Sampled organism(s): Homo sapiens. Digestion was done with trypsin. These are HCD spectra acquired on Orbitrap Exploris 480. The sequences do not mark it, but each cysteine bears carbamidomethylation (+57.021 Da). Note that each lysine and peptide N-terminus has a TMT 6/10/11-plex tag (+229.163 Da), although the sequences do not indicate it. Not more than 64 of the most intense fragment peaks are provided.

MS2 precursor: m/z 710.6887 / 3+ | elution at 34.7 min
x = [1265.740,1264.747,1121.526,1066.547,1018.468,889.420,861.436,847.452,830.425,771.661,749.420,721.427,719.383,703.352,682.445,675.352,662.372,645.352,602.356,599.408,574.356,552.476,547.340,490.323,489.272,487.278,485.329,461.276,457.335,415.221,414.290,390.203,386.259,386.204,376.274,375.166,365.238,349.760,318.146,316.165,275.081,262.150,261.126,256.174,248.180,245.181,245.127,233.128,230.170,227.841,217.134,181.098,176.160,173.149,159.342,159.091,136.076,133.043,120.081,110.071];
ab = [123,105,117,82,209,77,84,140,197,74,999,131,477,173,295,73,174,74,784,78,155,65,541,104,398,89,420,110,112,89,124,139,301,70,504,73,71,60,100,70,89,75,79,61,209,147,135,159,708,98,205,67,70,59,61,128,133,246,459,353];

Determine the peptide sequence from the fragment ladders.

Converting the precursor at m/z 710.6887 (3+) to neutral mass gives 2129.044 Da.

y ions read from the C-terminal end; the starting point is water plus a proton (19.018):
y1 376.274: +357.256 = K(+229.16)
y2 490.323: +114.049 = N
y3 547.340: +57.017 = G
y4 662.372: +115.032 = a gap consistent with D
y5 719.383: +57.011 = G
y6 847.452: +128.069 = Q
y 1121.526: +274.074 = a gap that may be C(+57.02) + N (this step gives no order)
What is left from the last y ion to MH+: 1008.53 = a gap (residues unknown)

Starting from a proton (1.007), the b series reads from the N-terminus:
b1 390.203: +389.196 = C(+57.02) with the terminal +229.16
b2 489.272: +99.069 = V
b3 602.356: +113.084 = L/I
b4 749.420: +147.064 = F
b 1066.547: +317.127 = a gap that may be M + W (this step gives no order)

Joining the ladders at b 749.420 and y 1121.526: 260.11 = a gap that may be L/I + M(+15.99), or P + Y (this step gives no order)
Joining the ladders at b 1066.547 and y 1121.526: 57.01 = G
Joining the ladders at b 1066.547 and y 847.452: 217.06 = a gap that may be C(+57.02) + G (this step gives no order)

Reading, N- to C-terminus: CVLF[260.11]G[217.06]QG[115.032]GNK (unresolved stretches are given as masses). Each L may be isoleucine.

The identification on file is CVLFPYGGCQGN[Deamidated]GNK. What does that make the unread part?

PY accounts for the 260.11 gap (calc. 260.116).
GC[Carbamidomethyl] accounts for the 217.06 gap (calc. 217.052).
N[Deamidated] accounts for the 115.032 gap (calc. 115.027).
The whole peptide comes to 2129.044 Da, against 2129.044 measured.

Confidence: 99%
Annotation:
120.081,imm(F)
133.043,imm(C(cam))
136.076,imm(Y)
230.170,tag ion
233.128,int. PY-CO
261.126,int. PY
275.081,int. GGC
318.146,int. PYG
375.166,int. PYGG
376.274,y1
390.203,b1
461.276,a2
489.272,b2
490.323,y2
547.340,y3
574.356,a3
602.356,b3
645.352,y4-NH3
662.372,y4
719.383,y5
721.427,a4
749.420,b4
830.425,y6-NH3
847.452,y6
1066.547,b7
1121.526,y9